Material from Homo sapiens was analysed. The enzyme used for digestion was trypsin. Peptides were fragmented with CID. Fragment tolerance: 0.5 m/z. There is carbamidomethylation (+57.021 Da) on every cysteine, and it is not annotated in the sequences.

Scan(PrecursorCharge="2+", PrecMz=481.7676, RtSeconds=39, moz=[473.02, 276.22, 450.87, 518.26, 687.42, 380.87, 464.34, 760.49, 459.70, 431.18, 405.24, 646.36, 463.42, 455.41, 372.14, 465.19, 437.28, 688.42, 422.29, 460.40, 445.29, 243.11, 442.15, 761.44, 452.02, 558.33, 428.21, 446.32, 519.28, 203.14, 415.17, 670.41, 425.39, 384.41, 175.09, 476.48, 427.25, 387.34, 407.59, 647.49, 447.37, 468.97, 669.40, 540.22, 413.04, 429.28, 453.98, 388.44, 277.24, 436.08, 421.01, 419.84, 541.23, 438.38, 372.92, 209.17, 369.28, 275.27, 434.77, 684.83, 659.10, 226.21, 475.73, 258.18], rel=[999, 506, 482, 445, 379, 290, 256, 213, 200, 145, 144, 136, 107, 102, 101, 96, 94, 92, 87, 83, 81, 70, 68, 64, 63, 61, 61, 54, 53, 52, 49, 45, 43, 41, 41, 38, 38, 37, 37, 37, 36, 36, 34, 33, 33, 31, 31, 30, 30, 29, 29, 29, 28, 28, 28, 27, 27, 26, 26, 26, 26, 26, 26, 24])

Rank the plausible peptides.
TTNKLETR
Chance of being right: 0.99
Next best: none

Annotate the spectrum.
precursor-H2O++	473.02
y2+	276.22
y4+	518.26
b6+	687.42
y6++	380.87
y6+	760.49
y3+	405.24
y5+	646.36
b6+ iso1	688.42
y7-H2O++	422.29
b4+	445.29
y6+ iso1	761.44
b5+	558.33
b4-NH3+	428.21
y4+ iso1	519.28
b2+	203.14
b6-NH3+	670.41
b4-H2O+	427.25
y5+ iso1	647.49
b6-H2O+	669.40
y2-H2O+	258.18

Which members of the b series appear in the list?
b2, b4, b5 and b6.